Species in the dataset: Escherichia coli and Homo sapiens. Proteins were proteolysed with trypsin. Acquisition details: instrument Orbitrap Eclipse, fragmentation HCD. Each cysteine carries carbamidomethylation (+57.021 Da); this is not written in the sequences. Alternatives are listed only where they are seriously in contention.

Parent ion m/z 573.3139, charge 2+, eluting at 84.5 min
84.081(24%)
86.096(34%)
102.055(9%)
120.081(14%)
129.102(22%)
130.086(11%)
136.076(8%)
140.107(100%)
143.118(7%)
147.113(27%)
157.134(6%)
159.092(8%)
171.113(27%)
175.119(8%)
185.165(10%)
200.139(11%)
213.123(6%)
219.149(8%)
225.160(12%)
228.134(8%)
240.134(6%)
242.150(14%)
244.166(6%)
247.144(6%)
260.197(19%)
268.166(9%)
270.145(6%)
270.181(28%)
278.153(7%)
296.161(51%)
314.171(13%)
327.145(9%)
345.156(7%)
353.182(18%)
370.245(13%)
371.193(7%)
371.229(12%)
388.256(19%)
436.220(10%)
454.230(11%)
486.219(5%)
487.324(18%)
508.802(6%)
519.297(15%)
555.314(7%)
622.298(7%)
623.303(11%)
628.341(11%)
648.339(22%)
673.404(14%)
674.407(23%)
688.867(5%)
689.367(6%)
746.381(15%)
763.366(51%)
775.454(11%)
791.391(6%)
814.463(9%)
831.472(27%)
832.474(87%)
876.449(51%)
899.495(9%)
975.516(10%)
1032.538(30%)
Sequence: IGVLDEGK(prop)MK
Match confidence: high
Elemental formula: C50H88N12O16S
Monoisotopic mass: 1144.6162 Da
Mass error: -2.6 ppm
Matched intensity: 37%
Cleavages seen: 8 of 9
Source protein: Small ribosomal subunit protein uS4 (RPS9, P46781)
Neutral mass: 1144.613 Da
Stretches of unproven order: G7-K8
Fragment annotation: 147.11: y1, 278.15: y2, 519.30: y4, 648.34: y5, 763.37: y6, 876.45: y7, 975.52: y8, 1032.54: y9, 171.11: b2, 270.18: b3, 129.10: y1-H2O, 130.09: y1-NH3, 143.12: a2, 353.18: internal EGK(prop)-H2O, 371.19: internal EGK(prop), 486.22: internal DEGK(prop), 84.08: imm. K-NH3, 86.10: imm. L/I, 102.06: imm. E